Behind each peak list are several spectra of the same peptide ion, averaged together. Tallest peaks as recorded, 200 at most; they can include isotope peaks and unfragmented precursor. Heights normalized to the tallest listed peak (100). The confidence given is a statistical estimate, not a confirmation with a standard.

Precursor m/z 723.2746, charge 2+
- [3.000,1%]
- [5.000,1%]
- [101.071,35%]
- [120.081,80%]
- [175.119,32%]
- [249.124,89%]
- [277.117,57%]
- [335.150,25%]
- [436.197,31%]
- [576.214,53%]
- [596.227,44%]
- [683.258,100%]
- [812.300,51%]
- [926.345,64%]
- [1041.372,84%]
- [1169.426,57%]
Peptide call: FEQDNESC(+57.02)TC(+57.02)R
Reliability: near certain
Formula: C55H84N18O24S2
Calculated mass: 1444.5347 Da
Backbone bonds with an ion: 9 of 10
Order not shown by the fragments: F1-E2
Explained peaks: 101.071: Q immonium | 120.081: F immonium | 175.119: y1 | 249.124: a2 | 277.117: b2 | 335.150: y2 | 436.197: y3 | 576.214: y9-H2O++ | 596.227: y4 | 683.258: y5 | 812.300: y6 | 926.345: y7 | 1041.372: y8 | 1169.426: y9

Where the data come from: The sample originates from Escherichia coli. Precursor fragmentation: HCD.